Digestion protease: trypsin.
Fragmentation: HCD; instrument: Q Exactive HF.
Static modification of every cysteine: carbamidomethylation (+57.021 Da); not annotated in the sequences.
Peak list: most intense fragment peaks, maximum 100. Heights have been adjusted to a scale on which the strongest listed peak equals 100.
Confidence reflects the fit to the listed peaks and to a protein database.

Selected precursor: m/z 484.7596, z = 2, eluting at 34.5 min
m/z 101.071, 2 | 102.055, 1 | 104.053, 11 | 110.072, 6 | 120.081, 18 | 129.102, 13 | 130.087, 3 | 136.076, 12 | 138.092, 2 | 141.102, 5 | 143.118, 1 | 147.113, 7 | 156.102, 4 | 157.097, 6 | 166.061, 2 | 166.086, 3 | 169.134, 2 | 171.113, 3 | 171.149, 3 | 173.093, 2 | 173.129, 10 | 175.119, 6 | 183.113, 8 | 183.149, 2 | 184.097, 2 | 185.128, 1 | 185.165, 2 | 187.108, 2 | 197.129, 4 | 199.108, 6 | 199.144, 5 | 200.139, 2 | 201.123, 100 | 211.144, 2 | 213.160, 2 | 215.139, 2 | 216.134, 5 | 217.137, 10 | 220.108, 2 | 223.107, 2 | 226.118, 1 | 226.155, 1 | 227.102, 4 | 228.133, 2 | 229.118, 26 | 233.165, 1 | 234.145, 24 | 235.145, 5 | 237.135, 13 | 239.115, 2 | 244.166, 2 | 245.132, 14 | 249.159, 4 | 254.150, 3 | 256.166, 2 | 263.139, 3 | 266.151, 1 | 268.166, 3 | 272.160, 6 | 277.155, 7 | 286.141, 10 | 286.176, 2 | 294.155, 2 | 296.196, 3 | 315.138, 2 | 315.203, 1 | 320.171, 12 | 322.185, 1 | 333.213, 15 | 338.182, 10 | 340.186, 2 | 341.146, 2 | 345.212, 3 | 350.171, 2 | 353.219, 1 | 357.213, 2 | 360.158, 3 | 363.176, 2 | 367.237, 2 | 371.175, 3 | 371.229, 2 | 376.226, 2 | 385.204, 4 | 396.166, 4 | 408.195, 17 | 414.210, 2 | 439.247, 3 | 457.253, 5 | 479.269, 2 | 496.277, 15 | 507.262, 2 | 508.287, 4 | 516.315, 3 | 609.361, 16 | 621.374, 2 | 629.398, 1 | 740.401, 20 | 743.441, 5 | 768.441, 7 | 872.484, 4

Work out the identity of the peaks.
147.113 [y1 +K] | 234.145 [y2 +S] | 333.213 [y3 +V] | 496.277 [y4 +Y] | 609.361 [y5 +L] | 740.401 [y6 +M] | 229.118 [b2 +DL] | 360.158 [b3 +M] | 129.102 [y1-H2O] | 130.087 [y1-NH3] | 216.134 [y2-H2O] | 315.203 [y3-H2O] | 201.123 [a2] | 187.108 [internal VS] | 217.137 [internal LM-CO] | 235.145 [internal YV-CO] | 245.132 [internal LM] | 249.159 [internal LY-CO] | 263.139 [internal YV] | 277.155 [internal LY] | 350.171 [internal YVS] | 376.226 [internal LYV] | 408.195 [internal MLY] | 507.262 [internal MLYV] | 104.053 [immonium M] | 136.076 [immonium Y]

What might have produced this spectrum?
DLMLYVSK (99%)

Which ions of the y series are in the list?
y1, y2, y3, y4, y5 and y6.

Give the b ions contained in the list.
b2 and b3.

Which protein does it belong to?
Elongation factor 2 (EFT1, P32324), residues 377 to 384.

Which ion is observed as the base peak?
The ion a2 gives the peak at m/z 201.123; it corresponds to the first 2 residues (DL), charge 1+, minus CO.